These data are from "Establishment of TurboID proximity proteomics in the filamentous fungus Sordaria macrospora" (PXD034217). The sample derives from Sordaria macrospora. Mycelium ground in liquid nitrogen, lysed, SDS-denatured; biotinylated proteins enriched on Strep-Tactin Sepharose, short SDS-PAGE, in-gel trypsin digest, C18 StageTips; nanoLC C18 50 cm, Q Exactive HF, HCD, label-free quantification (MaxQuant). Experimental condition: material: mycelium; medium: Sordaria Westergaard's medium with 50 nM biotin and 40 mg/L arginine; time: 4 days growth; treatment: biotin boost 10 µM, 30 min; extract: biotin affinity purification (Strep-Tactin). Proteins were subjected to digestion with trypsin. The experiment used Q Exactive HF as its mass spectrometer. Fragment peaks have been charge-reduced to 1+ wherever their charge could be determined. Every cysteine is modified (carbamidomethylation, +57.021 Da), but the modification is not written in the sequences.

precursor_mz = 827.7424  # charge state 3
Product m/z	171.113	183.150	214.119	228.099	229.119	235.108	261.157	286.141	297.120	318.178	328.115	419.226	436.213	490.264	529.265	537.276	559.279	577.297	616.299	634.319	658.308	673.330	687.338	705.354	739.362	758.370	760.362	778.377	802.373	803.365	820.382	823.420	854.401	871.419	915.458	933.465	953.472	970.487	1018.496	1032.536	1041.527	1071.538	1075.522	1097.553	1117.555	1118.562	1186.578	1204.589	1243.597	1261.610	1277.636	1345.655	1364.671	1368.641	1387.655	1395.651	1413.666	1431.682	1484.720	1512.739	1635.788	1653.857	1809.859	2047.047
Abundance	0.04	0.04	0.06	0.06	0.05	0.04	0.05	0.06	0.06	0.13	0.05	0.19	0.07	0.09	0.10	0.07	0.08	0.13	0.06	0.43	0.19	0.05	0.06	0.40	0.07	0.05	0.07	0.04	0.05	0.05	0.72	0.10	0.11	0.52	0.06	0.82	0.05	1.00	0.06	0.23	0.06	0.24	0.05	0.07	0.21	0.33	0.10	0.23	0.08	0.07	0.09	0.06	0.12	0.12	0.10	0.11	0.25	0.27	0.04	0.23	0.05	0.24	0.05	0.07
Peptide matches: {"KGEDVEVNVFSGTSVLDAGSATGNK": 0.99}
Molecular formula: C104H169N29O41 | Theoretical neutral mass: 2480.2031 Da | Bonds covered: 17 of 24 | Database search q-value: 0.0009 | Stretches of unproven order: K1-V5, V7-N8, T13-S14, N24-K25
Explained peaks: 214.119: internal VN, 229.119: internal VE, 235.108: internal FS, 261.157: y2, 318.178: y3, 419.226: y4, 436.213: b8(2+), 490.264: y5, 529.265: b5, 559.279: b10(2+), 577.297: y6, 634.319: y7, 658.308: b6, 687.338: y8-H2O, 705.354: y8, 739.362: b7-H2O, 802.373: y9-H2O, 820.382: y9, 871.419: b8, 915.458: y10-H2O, 933.465: y10, 970.487: b9, 1032.536: y11, 1075.522: y22-NH3(2+), 1117.555: b10, 1186.578: b11-H2O, 1204.589: b11, 1243.597: b12-H2O, 1261.610: b12, 1277.636: y14, 1364.671: y15, 1431.682: b14-H2O